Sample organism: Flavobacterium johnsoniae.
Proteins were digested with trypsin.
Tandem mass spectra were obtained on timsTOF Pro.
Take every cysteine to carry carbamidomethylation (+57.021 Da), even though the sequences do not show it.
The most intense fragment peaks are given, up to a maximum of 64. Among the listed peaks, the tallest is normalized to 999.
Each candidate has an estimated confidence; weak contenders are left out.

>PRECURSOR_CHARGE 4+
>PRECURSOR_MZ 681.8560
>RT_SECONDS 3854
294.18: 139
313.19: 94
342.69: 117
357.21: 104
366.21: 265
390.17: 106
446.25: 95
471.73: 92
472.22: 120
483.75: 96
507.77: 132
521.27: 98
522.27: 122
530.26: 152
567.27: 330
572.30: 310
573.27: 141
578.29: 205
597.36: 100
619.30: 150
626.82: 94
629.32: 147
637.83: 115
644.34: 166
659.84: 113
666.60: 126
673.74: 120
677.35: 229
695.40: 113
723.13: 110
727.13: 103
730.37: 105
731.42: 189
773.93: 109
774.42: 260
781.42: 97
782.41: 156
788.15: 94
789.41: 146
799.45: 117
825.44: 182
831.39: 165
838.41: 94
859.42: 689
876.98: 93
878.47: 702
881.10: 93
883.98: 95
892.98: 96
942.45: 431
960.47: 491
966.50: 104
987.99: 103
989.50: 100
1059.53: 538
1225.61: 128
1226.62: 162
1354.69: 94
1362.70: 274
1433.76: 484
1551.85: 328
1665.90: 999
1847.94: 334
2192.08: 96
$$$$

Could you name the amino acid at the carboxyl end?
Lysine (K)

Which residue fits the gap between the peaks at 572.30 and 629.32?
Taking the difference yields 57.02, in agreement with glycine (G), residue mass 57.02.

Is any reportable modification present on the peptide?
None.

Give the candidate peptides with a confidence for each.
* KNESIGTETVNVVKPYSPTISDAFK 99%

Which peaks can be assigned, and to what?
294.18: y2, 313.19: int(VNV), 471.73: b9-H2O(2+), 472.22: b9-NH3(2+), 521.27: b10-H2O(2+), 567.27: y5, 572.30: b5, 578.29: b11-H2O(2+), 629.32: b6, 677.35: y12(2+), 730.37: b7, 781.42: y7, 859.42: b8, 878.47: y8, 942.45: b9-H2O, 960.47: b9, 989.50: y18-NH3(2+), 1059.53: b10, 1225.61: y11, 1226.62: y11 isotope, 1354.69: b13-NH3, 1551.85: y14, 1665.90: y15

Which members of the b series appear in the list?
b5, b6, b7, b8, b9 and b10.